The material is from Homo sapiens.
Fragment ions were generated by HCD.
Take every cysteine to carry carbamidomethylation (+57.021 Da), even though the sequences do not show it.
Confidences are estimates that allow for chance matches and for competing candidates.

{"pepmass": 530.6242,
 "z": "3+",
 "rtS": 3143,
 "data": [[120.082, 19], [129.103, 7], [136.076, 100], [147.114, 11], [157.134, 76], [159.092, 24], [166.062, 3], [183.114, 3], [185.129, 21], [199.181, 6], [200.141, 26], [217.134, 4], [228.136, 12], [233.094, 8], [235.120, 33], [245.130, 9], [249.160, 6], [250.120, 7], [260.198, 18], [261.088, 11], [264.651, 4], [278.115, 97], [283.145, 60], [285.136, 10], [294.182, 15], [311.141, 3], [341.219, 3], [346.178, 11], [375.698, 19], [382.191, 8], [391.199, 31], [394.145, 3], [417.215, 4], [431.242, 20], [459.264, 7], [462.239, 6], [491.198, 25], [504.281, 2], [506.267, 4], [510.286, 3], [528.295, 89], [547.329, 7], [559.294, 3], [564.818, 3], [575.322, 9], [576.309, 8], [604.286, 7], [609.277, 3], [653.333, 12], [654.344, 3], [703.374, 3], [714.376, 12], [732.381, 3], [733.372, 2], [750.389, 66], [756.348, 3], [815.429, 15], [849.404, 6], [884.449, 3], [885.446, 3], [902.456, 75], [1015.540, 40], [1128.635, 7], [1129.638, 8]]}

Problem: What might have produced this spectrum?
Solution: ALYNIISTWPHFK
How sure: 0.99

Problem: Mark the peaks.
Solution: 120.08 -> Imm-F; 129.10 -> y1-H2O; 136.08 -> Imm-Y; 147.11 -> y1; 157.13 -> a2; 159.09 -> Imm-W; 185.13 -> b2; 200.14 -> int NI-CO; 228.14 -> int NI; 235.12 -> int PH; 250.12 -> int YN-CO; 264.65 -> y4(2+); 278.12 -> int YN; 285.14 -> int HF; 294.18 -> y2; 341.22 -> int NII; 382.19 -> int PHF; 391.20 -> int LYN; 431.24 -> y3; 462.24 -> b4; 504.28 -> int LYNI; 510.29 -> y4-H2O; 528.30 -> y4; 547.33 -> a5; 564.82 -> y9(2+); 575.32 -> b5; 703.37 -> y11(2+); 714.38 -> y5; 815.43 -> y6; 884.45 -> y7-H2O; 885.45 -> y7-H2O 13C; 902.46 -> y7; 1015.54 -> y8; 1128.64 -> y9; 1129.64 -> y9 13C